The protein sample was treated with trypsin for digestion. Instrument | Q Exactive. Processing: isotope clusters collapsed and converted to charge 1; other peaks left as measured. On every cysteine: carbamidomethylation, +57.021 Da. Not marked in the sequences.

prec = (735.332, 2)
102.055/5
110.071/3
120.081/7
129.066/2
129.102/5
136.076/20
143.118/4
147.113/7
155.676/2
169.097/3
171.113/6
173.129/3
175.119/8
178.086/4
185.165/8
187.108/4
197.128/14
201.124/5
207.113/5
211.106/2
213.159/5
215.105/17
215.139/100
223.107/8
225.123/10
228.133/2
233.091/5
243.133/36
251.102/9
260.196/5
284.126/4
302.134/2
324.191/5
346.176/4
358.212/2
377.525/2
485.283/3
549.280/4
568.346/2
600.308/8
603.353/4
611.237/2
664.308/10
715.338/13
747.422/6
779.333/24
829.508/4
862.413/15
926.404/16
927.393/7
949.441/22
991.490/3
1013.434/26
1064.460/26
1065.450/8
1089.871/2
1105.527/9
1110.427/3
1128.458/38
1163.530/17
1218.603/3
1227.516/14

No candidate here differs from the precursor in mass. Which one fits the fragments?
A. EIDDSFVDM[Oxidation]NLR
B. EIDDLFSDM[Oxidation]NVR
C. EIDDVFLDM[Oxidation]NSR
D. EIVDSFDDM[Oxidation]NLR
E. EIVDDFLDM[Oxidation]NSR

(D)

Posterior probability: 99%
What each peak is: {"a1": 102.055, "imm. F": 120.081, "y1": 175.119, "int(IV-CO)": 185.165, "int(IV)": 213.159, "a2": 215.139, "b2-H2O": 225.123, "int(NL)": 228.133, "b2": 243.133, "int(VDS-H2O)": 284.126, "int(VDS)": 302.134, "b3-H2O": 324.191, "y4-CH4SO": 485.283, "y4": 549.280, "y5-CH4SO": 600.308, "y5": 664.308, "y6-CH4SO": 715.338, "y6": 779.333, "y7": 926.404, "y8-CH4SO": 949.441, "y8": 1013.434, "y9-CH4SO": 1064.460, "y9": 1128.458, "y10-CH4SO": 1163.530, "y10": 1227.516}